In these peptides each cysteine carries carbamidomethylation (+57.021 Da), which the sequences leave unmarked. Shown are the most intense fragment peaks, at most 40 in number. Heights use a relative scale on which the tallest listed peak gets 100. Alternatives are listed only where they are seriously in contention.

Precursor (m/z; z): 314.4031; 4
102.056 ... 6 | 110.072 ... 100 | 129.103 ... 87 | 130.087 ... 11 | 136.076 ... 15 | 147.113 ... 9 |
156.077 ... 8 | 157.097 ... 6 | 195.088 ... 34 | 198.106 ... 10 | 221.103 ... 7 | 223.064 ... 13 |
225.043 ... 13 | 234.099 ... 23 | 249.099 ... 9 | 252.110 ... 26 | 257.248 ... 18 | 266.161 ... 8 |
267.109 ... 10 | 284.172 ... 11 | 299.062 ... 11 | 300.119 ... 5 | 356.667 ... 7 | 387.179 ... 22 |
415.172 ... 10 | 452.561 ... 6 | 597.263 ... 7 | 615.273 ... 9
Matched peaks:
- 102.056: immonium E
- 110.072: immonium H
- 129.103: y1-H2O+
- 130.087: y1-NH3+
- 136.076: immonium Y
- 147.113: y1+
- 195.088: b2+
- 198.106: y3-H2O++
- 234.099: b3-H2O+
- 249.099: internal EH-H2O
- 252.110: b3+
- 266.161: y2-H2O+
- 267.109: internal EH
- 284.172: y2+
- 300.119: internal PSD
- 356.667: y6++
- 387.179: a4+
- 415.172: b4+
- 597.263: y5-H2O+
- 615.273: y5+
Assignment: HGGYKPSDEHK (99%)
Modifications: none; Precursor mass error: +3.5 ppm; Bond coverage: 7 of 10; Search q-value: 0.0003; Taxon: Equus caballus; Order taken from the database: H1-G2, S7-E9

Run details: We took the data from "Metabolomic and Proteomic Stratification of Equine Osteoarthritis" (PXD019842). Organism: Equus caballus. The sample: material: synovial fluid; extract: ProteoMiner depleted. Protease used: trypsin. Acquisition was done on Q Exactive.